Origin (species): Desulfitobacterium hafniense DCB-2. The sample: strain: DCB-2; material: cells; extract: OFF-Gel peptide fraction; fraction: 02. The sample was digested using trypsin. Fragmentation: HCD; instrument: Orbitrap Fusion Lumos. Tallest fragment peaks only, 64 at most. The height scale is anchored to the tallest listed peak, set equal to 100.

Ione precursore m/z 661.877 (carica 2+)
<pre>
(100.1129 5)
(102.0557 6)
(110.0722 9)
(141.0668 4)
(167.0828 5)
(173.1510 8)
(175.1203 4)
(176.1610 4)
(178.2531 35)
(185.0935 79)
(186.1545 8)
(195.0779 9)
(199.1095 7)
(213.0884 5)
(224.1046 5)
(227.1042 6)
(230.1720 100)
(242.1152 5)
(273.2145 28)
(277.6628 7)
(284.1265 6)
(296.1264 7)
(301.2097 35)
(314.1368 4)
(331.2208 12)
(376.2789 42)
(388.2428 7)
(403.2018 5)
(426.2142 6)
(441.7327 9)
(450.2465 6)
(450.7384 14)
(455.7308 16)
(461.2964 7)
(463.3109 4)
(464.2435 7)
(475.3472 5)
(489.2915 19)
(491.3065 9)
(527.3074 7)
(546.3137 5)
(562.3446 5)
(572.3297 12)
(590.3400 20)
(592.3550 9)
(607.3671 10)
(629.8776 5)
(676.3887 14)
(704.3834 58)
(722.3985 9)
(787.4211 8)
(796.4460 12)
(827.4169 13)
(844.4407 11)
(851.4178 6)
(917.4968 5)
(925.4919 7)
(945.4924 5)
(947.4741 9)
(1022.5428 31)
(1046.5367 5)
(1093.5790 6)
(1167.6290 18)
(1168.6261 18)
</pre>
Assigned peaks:
| m/z | ion |
|---|---|
| 376.28 | y1 +K(tmt) |
| 491.31 | y2 +D |
| 592.36 | y3 +T |
| 796.45 | y5 +GF |
| 925.49 | y6 +E |
| 1022.54 | y7 +P |
| 301.21 | b1 +(tmt)-A |
| 527.31 | b3 +PE |
| 947.47 | b7 |
| 722.40 | y4-NH3 |
| 273.21 | a1 |
| 284.13 | PEG internal |
| 102.06 | E immonium |
| 230.17 | whole tag |
Sequence: (tmt)-APEGFTDK(tmt) (confidence 0.99)
Modifications: a TMT 6/10/11-plex tag on the N-terminus and a TMT 6/10/11-plex tag on K8; Elemental formula: C54[13C]8H97N11[15N]2O18; Share of listed intensity explained: 36%; Bond coverage: 6 of 7; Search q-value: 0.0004; Protein's organism: Desulfitobacterium hafniense; Measured neutral mass: 1321.739 Da; Order not fixed by the main ion series: G4-F5